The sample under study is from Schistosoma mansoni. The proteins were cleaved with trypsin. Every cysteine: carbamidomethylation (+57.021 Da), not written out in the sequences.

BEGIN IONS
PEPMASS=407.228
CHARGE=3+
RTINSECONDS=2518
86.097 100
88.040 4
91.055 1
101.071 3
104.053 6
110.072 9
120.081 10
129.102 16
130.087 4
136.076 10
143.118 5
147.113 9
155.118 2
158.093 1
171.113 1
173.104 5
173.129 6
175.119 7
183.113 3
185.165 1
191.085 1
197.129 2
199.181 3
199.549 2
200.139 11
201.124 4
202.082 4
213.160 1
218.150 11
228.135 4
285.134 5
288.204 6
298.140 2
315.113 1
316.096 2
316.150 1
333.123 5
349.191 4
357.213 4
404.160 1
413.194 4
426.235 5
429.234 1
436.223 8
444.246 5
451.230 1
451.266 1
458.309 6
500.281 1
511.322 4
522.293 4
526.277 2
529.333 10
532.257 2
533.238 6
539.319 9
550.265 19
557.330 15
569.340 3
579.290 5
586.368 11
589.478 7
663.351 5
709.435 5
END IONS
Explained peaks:
* 147.113 = y1
* 218.150 = y2
* 349.191 = y3
* 436.223 = y4
* 550.265 = y5
* 663.351 = y6
* 357.213 = b3
* 444.246 = b4
* 557.330 = b5
* 129.102 = y1-H2O
* 130.087 = y1-NH3
* 200.139 = y2-H2O
* 201.124 = y2-NH3
* 532.257 = y5-H2O
* 533.238 = y5-NH3
* 426.235 = b4-H2O
* 539.319 = b5-H2O
* 529.333 = a5
* 202.082 = NS internal
* 228.135 = IN internal
* 298.140 = LDS-H2O internal
* 315.113 = NSM-H2O internal
* 316.150 = LDS internal
* 333.123 = NSM internal
* 404.160 = NSMA internal
* 429.234 = LDSI internal
* 86.097 = immonium L/I
* 88.040 = immonium D
* 104.053 = immonium M
Proposed sequence: KLDSIINSMAK
Match probability: 99%
Also possible: nothing close
Mods: none
Calculated mass: 1218.6642 Da
Cleavages seen: 8 of 10
Precursor neutral mass: 1218.662 Da